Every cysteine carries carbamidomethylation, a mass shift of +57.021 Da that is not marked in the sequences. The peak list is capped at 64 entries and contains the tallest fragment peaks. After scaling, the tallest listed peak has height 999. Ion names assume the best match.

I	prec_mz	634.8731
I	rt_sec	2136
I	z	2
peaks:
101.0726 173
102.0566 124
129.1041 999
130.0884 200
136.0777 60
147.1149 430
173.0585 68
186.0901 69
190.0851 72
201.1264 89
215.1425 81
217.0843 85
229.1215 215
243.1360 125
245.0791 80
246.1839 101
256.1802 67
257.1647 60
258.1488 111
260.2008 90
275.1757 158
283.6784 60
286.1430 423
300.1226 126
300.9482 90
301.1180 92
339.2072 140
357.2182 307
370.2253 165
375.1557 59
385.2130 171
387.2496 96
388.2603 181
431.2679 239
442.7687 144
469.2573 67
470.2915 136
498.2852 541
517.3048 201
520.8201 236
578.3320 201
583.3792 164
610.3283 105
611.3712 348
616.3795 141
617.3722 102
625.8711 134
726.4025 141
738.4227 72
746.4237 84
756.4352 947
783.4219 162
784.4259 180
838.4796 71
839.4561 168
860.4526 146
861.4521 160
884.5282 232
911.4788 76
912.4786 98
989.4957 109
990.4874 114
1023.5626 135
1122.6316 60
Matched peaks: y1-H2O at 129.1041 | y1-NH3 at 130.0884 | y1 at 147.1149 | a2 at 201.1264 | b2 at 229.1215 | y2 at 246.1839 | a3 at 258.1488 | b3 at 286.1430 | internal DAN at 301.1180 | a4 at 357.2182 | b4 at 385.2130 | y4 at 431.2679 | y8++ at 442.7687 | y10++ at 520.8201 | y11++ at 578.3320 | internal PIDANV at 610.3283 | precursor-H2O++ at 625.8711 | y7-H2O at 738.4227 | y7 at 756.4352 | b8 at 838.4796 | y8 at 884.5282 | b10 at 1023.5626 | b11 at 1122.6316
Candidates: {"IDGVKPIDANVK": 0.99}
Chemical formula: C56H97N15O18 | Theoretical neutral mass: 1267.7136 Da | Precursor mass error: +14.2 ppm | Explained intensity: 52% | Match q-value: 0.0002 | Protein: Phosphate-binding protein (RAK27_08875, A0AAW9JTA4) | Organism: Carnobacterium maltaromaticum

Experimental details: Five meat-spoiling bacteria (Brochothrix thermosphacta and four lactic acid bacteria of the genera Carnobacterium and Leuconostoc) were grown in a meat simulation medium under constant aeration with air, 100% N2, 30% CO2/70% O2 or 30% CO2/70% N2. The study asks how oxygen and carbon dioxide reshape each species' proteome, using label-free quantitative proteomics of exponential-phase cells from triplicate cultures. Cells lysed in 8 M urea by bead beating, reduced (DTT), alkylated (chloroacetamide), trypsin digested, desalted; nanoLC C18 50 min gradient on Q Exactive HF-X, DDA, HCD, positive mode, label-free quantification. The sample: material: bacterial cells; medium: meat simulation medium; time: exponential growth phase. Enzymatic digestion was performed using trypsin. Instrument: Q Exactive HF-X, HCD.